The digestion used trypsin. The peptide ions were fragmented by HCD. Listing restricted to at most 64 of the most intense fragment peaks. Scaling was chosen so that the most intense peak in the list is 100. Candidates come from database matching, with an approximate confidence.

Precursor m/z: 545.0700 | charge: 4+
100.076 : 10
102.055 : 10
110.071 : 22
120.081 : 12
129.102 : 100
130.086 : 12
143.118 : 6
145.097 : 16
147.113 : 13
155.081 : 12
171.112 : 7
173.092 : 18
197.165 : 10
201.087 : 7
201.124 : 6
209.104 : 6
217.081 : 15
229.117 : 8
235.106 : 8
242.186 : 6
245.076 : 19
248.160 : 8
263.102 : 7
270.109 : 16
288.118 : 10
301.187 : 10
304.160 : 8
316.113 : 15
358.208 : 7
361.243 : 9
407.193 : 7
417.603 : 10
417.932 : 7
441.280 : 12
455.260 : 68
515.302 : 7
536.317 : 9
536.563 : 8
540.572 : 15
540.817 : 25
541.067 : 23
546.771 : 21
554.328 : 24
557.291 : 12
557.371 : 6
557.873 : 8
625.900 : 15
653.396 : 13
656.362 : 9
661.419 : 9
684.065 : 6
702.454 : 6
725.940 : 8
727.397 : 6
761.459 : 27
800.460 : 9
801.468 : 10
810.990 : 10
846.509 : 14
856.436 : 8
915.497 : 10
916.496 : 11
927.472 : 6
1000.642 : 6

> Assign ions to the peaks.
Imm-E = 102.055 | Imm-H = 110.071 | y1-H2O = 129.102 | y1-NH3 = 130.086 | y1 = 147.113 | b2 = 242.186 | y2 = 248.160 | internal-DEA = 316.113 | y3 = 361.243 | y11^3 = 417.603 | y12^3 = 441.280 | p-H2O^4 = 540.572 | p-NH3^4 = 540.817 | p-NH3^4 iso1 = 541.067 | b5 = 557.291 | y10^2 = 557.371 | y10^2 iso1 = 557.873 | y11^2 = 625.900 | b6 = 656.362 | y12^2 = 661.419 | y6 = 702.454 | y13^2 = 725.940 | b7 = 727.397 | y14^2 = 761.459 | y15^2 = 810.990 | y16^2 = 846.509 | b8 = 856.436 | b9 = 927.472 | y9 = 1000.642

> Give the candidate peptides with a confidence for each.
{"KLDEAVAEAHLGKLNVKLTK": "confident"}

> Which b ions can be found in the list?
b2, b5, b6, b7, b8 and b9.